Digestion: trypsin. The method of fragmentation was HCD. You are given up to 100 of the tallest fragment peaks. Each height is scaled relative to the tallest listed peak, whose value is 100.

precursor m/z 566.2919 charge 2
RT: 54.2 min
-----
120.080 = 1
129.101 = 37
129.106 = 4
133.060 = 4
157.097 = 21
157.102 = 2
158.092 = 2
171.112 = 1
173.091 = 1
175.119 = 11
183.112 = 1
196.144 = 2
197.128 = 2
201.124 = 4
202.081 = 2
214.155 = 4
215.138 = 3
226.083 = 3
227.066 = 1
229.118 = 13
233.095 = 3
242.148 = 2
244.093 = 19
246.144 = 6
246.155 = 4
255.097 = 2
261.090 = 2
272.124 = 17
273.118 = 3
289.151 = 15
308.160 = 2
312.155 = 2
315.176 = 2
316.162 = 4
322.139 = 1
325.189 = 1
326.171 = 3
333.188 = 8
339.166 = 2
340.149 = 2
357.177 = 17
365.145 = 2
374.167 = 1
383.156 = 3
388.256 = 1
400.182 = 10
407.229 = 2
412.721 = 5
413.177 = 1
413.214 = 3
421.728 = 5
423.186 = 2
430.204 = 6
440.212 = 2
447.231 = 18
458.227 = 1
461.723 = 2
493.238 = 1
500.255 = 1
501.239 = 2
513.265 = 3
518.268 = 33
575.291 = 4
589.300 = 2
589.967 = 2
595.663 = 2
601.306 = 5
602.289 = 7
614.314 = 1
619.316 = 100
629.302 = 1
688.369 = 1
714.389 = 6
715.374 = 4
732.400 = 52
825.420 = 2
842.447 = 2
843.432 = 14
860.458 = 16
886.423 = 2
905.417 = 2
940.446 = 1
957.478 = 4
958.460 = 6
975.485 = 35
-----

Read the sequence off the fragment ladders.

Precursor: m/z 566.2919; charge: 2+; neutral mass: 1130.569 Da.

The y series is read from the C-terminus and starts from water plus a proton (19.018):
y1 175.119: +156.101 = R
y2 246.155: +71.036 = A
y3 333.188: +87.033 = S
y4 447.231: +114.043 = N
y5 518.268: +71.037 = A
y6 619.316: +101.048 = T
y7 732.400: +113.084 = L/I
y8 860.458: +128.058 = Q
y9 975.485: +115.027 = D
From the final y ion to the whole peptide (MH+): 156.09 = possibly R, or G + V (order not shown)

Starting from a proton (1.007), the b series reads from the N-terminus:
b ion 157.097: +156.090 = possibly R, or G + V (order not shown)
b ion 272.124: +115.027 = D
b ion 400.182: +128.058 = Q
b ion 513.265: +113.083 = L/I
b ion 614.314: +101.049 = T
b ion 886.423: +272.109 = a gap (residues unknown)
Last b ion to MH+ minus water: 227.14 = possibly A + R, or L/I + N, or Q + V (order not shown)

From these steps alone: {156.090}DQLTANSAR. L stands for leucine or isoleucine, which have the same mass.

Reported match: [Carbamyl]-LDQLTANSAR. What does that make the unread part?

156.090 = [Carbamyl]-L (calculated 156.090)
Whole peptide: calculated 1130.568 Da, measured 1130.569.

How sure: almost certain
Assignments:
- y1, 175.119
- y2, 246.155
- y3, 333.188
- y4, 447.231
- y5, 518.268
- y6, 619.316
- y7, 732.400
- y8, 860.458
- y9, 975.485
- b1, 157.097
- b2, 272.124
- b3, 400.182
- b4, 513.265
- b5, 614.314
- b8, 886.423
- y1-NH3, 158.092
- y3-H2O, 315.176
- y3-NH3, 316.162
- y4-NH3, 430.204
- y5-H2O, 500.255
- y5-NH3, 501.239
- y6-H2O, 601.306
- y6-NH3, 602.289
- y7-H2O, 714.389
- y7-NH3, 715.374
- y8-H2O, 842.447
- y8-NH3, 843.432
- y8-H2O++, 421.728
- y9-NH3, 958.460
- b3-NH3, 383.156
- a1, 129.101
- internal-TA, 173.091
- internal-LT-H2O, 197.128
- internal-NS, 202.081
- internal-QL-CO, 214.155
- internal-LT, 215.138
- internal-QL, 242.148
- internal-DQ, 244.093
- internal-ANS, 273.118
- internal-DQL, 357.177
- internal-TANS, 374.167
- internal-DQLT, 458.227